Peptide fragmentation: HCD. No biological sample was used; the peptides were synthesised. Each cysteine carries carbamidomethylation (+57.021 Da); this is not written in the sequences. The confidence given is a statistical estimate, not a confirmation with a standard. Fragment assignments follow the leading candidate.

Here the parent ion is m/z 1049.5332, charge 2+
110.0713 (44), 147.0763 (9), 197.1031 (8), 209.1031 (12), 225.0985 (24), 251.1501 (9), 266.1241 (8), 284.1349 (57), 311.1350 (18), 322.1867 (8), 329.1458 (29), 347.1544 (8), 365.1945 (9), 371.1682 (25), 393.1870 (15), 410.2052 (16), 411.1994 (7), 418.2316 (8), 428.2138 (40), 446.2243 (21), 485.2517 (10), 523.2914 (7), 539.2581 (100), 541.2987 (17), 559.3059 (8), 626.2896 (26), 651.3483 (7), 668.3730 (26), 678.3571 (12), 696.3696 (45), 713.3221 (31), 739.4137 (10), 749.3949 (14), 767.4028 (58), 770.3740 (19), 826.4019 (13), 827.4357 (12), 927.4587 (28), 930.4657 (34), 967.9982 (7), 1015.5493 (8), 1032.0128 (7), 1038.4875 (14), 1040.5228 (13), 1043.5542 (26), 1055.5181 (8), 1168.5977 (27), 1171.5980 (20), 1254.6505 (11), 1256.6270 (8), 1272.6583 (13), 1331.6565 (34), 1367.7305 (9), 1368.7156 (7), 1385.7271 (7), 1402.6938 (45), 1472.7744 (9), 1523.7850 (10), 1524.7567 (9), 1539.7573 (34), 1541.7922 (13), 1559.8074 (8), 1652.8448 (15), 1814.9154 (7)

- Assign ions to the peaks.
  539.2581 y5+
767.4028 b8+
284.1349 y2+
696.3696 b7+
1402.6938 y13+
110.0713 H immonium
428.2138 b5-H2O+
1539.7573 y14+
930.4657 b9+
1331.6565 y12+
713.3221 y7+
329.1458 b4-H2O+
927.4587 y9+
1168.5977 y11+
668.3730 a7+
1043.5542 b10+
626.2896 y6+
371.1682 y3+
225.0985 internal SH
446.2243 b5+
1171.5980 b11+
770.3740 y14++
541.2987 b6-H2O+
1652.8448 y15+
393.1870 internal PASH
749.3949 b8-H2O+
1038.4875 y10-NH3+
1040.5228 prec-H2O++
1272.6583 b12+
826.4019 y8+
1541.7922 b15-H2O+
678.3571 b7-H2O+
209.1031 internal HA
1254.6505 b12-H2O+
485.2517 internal LHAY
739.4137 a8+
1472.7744 b14+
147.0763 y1+
1367.7305 b13-H2O+
251.1501 internal LH
347.1544 b4+
1055.5181 y10+
559.3059 b6+
1559.8074 b15+
418.2316 a5+
197.1031 internal SH-CO
322.1867 internal LHA
266.1241 y2-H2O+
1814.9154 b18+
1368.7156 b13-NH3+
1385.7271 b13+

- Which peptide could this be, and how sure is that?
    SGTTVLHAYLQTLSSPASHQ (0.99)

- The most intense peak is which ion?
  The peak at m/z 539.2581 is y5+: the last 5 residues (PASHQ), charge 1+.